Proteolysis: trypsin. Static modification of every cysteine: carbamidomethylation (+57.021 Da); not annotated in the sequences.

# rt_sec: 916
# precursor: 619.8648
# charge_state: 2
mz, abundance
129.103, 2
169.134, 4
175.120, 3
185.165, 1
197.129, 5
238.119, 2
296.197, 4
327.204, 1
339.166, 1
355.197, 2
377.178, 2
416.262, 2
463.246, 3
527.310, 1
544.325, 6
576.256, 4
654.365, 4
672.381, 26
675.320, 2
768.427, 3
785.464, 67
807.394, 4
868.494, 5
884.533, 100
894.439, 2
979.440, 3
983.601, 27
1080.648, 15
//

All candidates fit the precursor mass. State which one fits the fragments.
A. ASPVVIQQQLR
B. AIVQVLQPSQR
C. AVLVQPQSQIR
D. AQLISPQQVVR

(A)

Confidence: firm
Peak labels: y1 at 175.12, y3 at 416.26, y4 at 544.33, y5 at 672.38, y6 at 785.46, y7 at 884.53, y8 at 983.60, y9 at 1080.65, b4 at 355.20, b3-H2O at 238.12, a4 at 327.20, PV-CO internal at 169.13, PV internal at 197.13, PVV internal at 296.20